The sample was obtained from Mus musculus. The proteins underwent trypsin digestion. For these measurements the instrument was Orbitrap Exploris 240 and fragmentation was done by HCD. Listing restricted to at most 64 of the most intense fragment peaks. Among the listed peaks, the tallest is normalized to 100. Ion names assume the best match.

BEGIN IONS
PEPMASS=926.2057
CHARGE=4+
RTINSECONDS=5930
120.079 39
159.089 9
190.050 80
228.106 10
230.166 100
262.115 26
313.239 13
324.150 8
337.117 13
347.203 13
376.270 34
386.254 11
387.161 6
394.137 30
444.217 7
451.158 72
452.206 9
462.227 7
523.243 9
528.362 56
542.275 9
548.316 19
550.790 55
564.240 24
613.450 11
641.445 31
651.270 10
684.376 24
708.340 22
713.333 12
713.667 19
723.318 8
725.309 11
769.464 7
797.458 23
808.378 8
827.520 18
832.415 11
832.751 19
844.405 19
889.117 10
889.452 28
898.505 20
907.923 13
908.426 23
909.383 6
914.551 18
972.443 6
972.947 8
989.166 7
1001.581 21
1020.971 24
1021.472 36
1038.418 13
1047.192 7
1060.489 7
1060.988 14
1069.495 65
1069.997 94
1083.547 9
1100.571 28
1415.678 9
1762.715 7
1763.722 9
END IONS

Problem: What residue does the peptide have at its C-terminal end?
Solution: That is lysine (K).

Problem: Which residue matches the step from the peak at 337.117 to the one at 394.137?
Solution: For a gap of 57.020, the match is glycine (G), with residue mass 57.021.

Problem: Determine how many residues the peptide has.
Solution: The peptide has 31 residues.

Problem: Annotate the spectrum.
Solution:
376.270	y1+ +K(+229.16)
548.316	y3+ +GD
1100.571	y8+
550.790	y8++
1415.678	y11+ +GEE
708.340	y11++
808.378	y13++ +AE
907.923	y16++ +GAA
972.443	y17++ +E
1020.971	y18++ +P
1069.495	y19++ +P
713.333	y19+++
832.415	y20+++ +K(+229.16)
889.117	y22+++ +GL
190.050	b1+ +(+42.01)-M(+15.99)
337.117	b2+ +F
394.137	b3+ +G
451.158	b4+ +G
564.240	b5+ +L
651.270	b6+ +S
1083.547	y8-NH3+
542.275	y8-NH3++
1060.489	y19-H2O++
1060.988	y19-NH3++
387.161	b4-CH4SO+
262.115	internal FGG
324.150	internal PPE
444.217	internal SWLG
452.206	internal PPEGA
523.243	internal PPEGAA
528.362	internal GLK(+229.16)
641.445	internal LGLK(+229.16)
120.079	imm(F)
159.089	imm(W)
230.166	cleaved tag
713.667	y19+++ 13C
832.751	y20+++ 13C
889.452	y22+++ 13C
908.426	y16++ 13C
972.947	y17++ 13C
1021.472	y18++ 13C
1069.997	y19++ 13C

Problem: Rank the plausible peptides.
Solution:
#1 (+42.01)-M(+15.99)FGGLSSWLGLK(+229.16)PPEGAAAEGEEPPSRDGDK(+229.16) (99%)

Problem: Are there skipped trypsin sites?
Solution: 1 left uncut: after R27.

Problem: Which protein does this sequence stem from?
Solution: Synapse-associated protein 1 (Syap1, Q9D5V6), residues 1 to 31.

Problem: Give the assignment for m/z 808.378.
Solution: The ion y13++ accounts for m/z 808.378: the last 13 residues (AEGEEPPSRDGDK), charge 2+.